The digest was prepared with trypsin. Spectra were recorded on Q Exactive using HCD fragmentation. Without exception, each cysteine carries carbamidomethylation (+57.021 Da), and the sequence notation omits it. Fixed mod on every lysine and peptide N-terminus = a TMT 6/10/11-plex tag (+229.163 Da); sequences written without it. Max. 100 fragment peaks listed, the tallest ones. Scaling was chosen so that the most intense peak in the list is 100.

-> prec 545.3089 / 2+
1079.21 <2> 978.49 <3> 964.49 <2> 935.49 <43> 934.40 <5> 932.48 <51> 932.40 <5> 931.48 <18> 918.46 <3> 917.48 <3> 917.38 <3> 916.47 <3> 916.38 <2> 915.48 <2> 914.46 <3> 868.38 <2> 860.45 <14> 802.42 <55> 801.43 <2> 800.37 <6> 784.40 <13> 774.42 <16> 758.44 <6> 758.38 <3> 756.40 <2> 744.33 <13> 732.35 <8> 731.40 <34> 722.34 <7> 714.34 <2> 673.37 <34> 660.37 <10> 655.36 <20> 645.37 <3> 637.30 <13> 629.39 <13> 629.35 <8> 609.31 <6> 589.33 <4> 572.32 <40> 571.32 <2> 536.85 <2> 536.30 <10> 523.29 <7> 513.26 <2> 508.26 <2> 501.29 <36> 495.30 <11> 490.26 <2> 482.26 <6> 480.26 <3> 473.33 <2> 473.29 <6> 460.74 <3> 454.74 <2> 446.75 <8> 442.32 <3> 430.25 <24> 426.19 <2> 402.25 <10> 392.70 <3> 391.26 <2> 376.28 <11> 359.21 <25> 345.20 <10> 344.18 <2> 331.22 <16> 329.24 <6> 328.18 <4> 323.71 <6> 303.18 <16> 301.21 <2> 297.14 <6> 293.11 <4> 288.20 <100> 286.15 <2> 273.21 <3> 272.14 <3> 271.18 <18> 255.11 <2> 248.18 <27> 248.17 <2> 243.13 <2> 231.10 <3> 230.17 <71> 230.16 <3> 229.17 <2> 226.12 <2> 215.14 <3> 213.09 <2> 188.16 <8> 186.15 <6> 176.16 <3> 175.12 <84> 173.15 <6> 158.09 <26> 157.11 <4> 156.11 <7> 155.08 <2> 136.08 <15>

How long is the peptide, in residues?
A total of 8 residues.

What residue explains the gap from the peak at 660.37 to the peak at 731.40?
The step is 71.03; alanine (A) has residue mass 71.04 and matches it.

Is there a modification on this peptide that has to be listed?
The answer is no.

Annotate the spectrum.
y1-H2O	157.11
y1-NH3	158.09
y1	175.12
int(TE-H2O)	213.09
int(EI-CO)	215.14
tag ion	230.17
int(TE)	231.10
int(EI)	243.13
y2-NH3	271.18
y2	288.20
a1	331.22
int(TEI)	344.18
b1	359.21
a2	402.25
b2	430.25
a3	473.29
b3	501.29
prec-H2O²⁺	536.30
y5-H2O	571.32
b4	572.32
y5	589.33
a5	645.37
b5-H2O	655.36
y6	660.37
b5	673.37
y7	731.40
a6	774.42
b6-H2O	784.40
b6	802.42

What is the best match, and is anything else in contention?
1. EAAATEIR, probability 99%

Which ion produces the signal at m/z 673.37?
The peak at m/z 673.37 is the ion b5, which here means the first 5 residues (EAAAT), charge 1+.

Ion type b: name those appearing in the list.
b1, b2, b3, b4, b5 and b6.